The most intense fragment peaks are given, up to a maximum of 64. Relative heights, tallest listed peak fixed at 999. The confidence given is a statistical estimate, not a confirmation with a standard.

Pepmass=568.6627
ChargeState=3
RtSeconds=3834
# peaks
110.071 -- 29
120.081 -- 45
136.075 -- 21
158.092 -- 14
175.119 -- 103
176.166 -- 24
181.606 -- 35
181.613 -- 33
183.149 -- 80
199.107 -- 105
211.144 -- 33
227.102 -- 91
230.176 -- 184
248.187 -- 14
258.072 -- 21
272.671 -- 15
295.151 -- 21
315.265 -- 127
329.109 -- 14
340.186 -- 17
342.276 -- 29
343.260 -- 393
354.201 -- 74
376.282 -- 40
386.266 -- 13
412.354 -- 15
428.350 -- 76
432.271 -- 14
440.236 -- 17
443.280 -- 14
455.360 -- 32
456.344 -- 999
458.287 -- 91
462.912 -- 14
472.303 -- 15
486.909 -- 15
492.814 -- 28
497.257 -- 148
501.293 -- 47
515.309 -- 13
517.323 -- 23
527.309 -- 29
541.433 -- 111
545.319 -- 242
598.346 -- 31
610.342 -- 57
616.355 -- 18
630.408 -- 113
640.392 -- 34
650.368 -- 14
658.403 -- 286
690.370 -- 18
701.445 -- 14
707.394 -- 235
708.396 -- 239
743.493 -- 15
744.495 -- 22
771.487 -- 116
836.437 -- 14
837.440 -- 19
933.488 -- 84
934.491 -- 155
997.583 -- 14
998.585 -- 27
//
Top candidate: (+229.16)-IDSIIPEPLGGAHR
Confidence in the match: 0.99
Elemental formula: C73[13C]4H127N20[15N]O22
Calculated mass: 1702.9569 Da
Precursor error: +5.5 ppm
Share of listed intensity explained: 39%
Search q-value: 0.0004
Protein's organism: Escherichia coli
Measured neutral mass: 1702.966 Da
Termini: one end was not made by the enzyme
Order not shown by the fragments: I1-D2, G11-H13
Identified fragments: 110.071 (imm H) | 158.092 (y1-NH3) | 175.119 (y1) | 183.149 (internal-IP-CO) | 199.107 (internal-PE-CO) | 211.144 (internal-IP) | 227.102 (internal-PE) | 295.151 (y2-NH3) | 340.186 (internal-IPE) | 354.201 (y7++) | 440.236 (y4) | 458.287 (b2) | 497.257 (y5) | 517.323 (a3) | 527.309 (b3-H2O) | 545.319 (b3) | 610.342 (y6) | 640.392 (b4-H2O) | 658.403 (b4) | 690.370 (y7-NH3) | 707.394 (y7) | 771.487 (b5) | 836.437 (y8) | 933.488 (y9) | 997.583 (b7)

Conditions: The specimen is from Escherichia coli. Experimental condition: strain: DH5-alpha; material: cell lysate digest; medium: LB broth. The peptides result from digestion with trypsin. Setup: Orbitrap Fusion, HCD.